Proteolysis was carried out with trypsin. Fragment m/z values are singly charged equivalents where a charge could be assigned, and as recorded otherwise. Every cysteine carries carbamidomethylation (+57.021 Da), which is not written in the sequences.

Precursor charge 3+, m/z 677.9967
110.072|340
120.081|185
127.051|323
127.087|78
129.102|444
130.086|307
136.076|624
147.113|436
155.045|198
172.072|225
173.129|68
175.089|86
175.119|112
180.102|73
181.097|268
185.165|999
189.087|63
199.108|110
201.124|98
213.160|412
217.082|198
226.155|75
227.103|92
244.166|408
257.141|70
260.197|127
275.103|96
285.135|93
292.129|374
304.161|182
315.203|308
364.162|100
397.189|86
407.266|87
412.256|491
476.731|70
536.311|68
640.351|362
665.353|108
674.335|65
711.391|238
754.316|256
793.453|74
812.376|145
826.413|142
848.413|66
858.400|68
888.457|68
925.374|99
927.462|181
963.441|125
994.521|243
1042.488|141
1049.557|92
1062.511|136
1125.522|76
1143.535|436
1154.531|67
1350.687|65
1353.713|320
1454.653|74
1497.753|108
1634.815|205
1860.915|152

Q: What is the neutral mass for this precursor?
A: First m/z − 1.00728, then × 3: 2030.968 Da.

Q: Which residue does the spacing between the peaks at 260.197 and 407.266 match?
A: The two peaks differ by 147.069; this matches phenylalanine (F), residue mass 147.068.

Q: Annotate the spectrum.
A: y1+ 147.113, y2+ 260.197, y3+ 407.266, y4+ 536.311, y5+ 665.353, y6+ 793.453, y8+ 994.521, y11+ 1350.687, y12+ 1497.753, y13+ 1634.815, y15+ 1860.915, b2+ 172.072, b8+ 925.374, y1-H2O+ 129.102, y1-NH3+ 130.086, b2-NH3+ 155.045, int PEH 364.162, int PEHFNE 754.316, immonium H 110.072, immonium F 120.081

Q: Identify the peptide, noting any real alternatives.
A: GNPEHFNEISNKEEFLK
Posterior probability: 0.99

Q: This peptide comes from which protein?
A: ADP-dependent glucokinase (LOC118267510, A0A2H1VZG5, Spodoptera frugiperda), residues 83 to 99.

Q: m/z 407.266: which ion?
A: The peak at m/z 407.266 is the ion y3+, which here means the last 3 residues (FLK), charge 1+.

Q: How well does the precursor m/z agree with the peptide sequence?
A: The theoretical value, m/z 677.9972, yields a relative error of -0.7 ppm.

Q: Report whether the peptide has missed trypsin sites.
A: 1 missed, following K12.